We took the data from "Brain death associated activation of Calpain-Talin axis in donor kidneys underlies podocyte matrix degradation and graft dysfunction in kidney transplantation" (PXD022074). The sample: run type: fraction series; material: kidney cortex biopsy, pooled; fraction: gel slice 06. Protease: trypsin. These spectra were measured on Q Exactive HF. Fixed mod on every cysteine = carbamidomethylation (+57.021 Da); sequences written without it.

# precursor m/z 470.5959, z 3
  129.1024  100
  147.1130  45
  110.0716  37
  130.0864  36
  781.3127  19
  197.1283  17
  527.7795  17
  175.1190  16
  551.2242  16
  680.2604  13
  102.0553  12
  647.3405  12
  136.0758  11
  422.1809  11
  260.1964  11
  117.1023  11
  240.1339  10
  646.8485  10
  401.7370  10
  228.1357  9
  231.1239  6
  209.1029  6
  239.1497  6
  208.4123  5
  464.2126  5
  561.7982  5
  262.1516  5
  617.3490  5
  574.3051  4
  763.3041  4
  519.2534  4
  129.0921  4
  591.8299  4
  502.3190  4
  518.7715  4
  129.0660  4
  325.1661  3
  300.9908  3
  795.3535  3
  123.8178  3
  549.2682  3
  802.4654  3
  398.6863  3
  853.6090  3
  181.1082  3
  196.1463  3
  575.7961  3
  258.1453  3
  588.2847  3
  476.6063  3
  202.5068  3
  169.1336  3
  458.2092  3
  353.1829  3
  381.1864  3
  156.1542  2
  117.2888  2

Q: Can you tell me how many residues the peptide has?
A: Number of residues: 12.

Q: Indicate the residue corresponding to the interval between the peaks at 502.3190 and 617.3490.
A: That is a gap of 115.0300, so it matches aspartate (D) (residue mass 115.0269).

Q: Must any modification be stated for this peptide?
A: The answer is no.

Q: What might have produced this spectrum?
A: VQKHDGKDEIIK (0.99)

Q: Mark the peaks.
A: immonium E at 102.06, immonium H at 110.07, y1-H2O at 129.10, y1-NH3 at 130.09, y1 at 147.11, b2 at 228.14, y2 at 260.20, internal-KHD at 381.19, y7++ at 401.74, y4 at 502.32, y9-H2O++ at 518.77, b9++ at 519.25, y9++ at 527.78, b10++ at 575.80, y10++ at 591.83, y5 at 617.35, y11-H2O++ at 646.85, y11-NH3++ at 647.34, y7 at 802.47

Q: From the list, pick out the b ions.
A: b2, b9 and b10.